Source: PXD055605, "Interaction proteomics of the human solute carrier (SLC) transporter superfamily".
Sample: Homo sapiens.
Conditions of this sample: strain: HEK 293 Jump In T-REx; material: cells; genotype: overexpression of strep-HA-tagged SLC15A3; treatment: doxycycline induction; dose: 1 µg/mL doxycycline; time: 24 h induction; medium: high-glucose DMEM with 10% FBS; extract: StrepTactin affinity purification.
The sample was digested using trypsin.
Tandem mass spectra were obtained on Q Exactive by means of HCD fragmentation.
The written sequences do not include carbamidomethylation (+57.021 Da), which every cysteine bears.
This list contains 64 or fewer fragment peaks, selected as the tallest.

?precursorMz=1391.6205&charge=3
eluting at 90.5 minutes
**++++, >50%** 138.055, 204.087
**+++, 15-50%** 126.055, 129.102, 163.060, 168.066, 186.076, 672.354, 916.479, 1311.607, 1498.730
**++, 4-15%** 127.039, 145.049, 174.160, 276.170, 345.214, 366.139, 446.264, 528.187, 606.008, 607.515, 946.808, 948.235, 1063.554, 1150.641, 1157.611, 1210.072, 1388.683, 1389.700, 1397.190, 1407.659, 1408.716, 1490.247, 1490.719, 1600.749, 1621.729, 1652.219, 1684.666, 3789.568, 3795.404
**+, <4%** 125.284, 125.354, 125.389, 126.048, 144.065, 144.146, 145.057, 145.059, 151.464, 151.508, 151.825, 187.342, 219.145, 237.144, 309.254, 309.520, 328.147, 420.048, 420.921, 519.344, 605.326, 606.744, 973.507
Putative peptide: VFKPPSSTEALN(+1378.48)DSQEFPFPETPTK at M+1
Probability: 90%
Not ruled out: none
Modified residues: an N-glycan of composition HexNAc2Hex6 on N12
Monoisotopic mass: 4170.8302 Da
Bonds covered: 9 of 24
Source protein: Membralin (TMEM259, Q4ZIN3)
Protein positions: 178-202
Measured neutral mass: 4171.840 Da (M+1 peak)
Marked peaks: y3 at 345.21, y4 at 446.26, y6 at 672.35, y8 at 916.48, y9 at 1063.55, y12 at 1407.66, y22^2 at 1210.07, b9 at 973.51, b11 at 1157.61, y1-18 at 129.10, b5-18^2 at 276.17, a2 at 219.15, HexNAc fragment oxonium at 138.06, HexNAc fragment oxonium at 144.07, HexNAc-2H2O oxonium at 168.07, HexNAc-H2O oxonium at 186.08, HexNAc oxonium at 204.09, HexHexNAc oxonium at 366.14, Hex2HexNAc oxonium at 528.19, Y0^2 at 1397.19, Y1^2 at 1498.73